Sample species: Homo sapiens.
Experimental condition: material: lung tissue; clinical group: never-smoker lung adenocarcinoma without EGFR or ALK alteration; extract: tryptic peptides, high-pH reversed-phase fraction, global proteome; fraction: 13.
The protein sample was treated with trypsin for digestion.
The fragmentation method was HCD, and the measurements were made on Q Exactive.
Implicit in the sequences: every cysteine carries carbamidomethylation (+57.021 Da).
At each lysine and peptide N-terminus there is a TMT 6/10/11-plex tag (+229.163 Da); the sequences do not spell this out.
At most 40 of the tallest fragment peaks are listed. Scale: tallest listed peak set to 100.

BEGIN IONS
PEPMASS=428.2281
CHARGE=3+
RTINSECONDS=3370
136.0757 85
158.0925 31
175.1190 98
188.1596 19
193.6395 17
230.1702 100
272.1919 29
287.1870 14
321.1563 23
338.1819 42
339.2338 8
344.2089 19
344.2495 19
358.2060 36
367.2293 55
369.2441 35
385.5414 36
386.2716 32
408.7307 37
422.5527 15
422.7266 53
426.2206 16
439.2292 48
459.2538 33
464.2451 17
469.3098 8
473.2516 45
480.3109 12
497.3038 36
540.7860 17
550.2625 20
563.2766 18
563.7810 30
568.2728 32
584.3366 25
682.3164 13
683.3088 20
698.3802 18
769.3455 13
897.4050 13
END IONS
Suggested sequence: RQSNETYR [almost certain]
Mods: only the fixed ones
Matched intensity: 66%
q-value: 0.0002
From protein: RNA-binding protein 6 (RBM6, P78332)
Location: 1101-1108
Order not shown by the fragments: none
What each peak is: 230.1702 [tag ion] | 175.1190 [y1] | 136.0757 [Y immonium] | 422.7266 [b5^2+] | 439.2292 [y3] | 473.2516 [b6^2+] | 338.1819 [y2] | 358.2060 [b4^2+] | 497.3038 [b2-NH3] | 568.2728 [y4] | 386.2716 [b1] | 158.0925 [y1-NH3] | 584.3366 [b3-NH3] | 321.1563 [y2-NH3] | 550.2625 [y4-H2O] | 698.3802 [b4-NH3] | 193.6395 [b1^2+] | 464.2451 [b6-H2O^2+] | 422.5527 [p-NH3^3+] | 769.3455 [y6] | 682.3164 [y5] | 897.4050 [y7]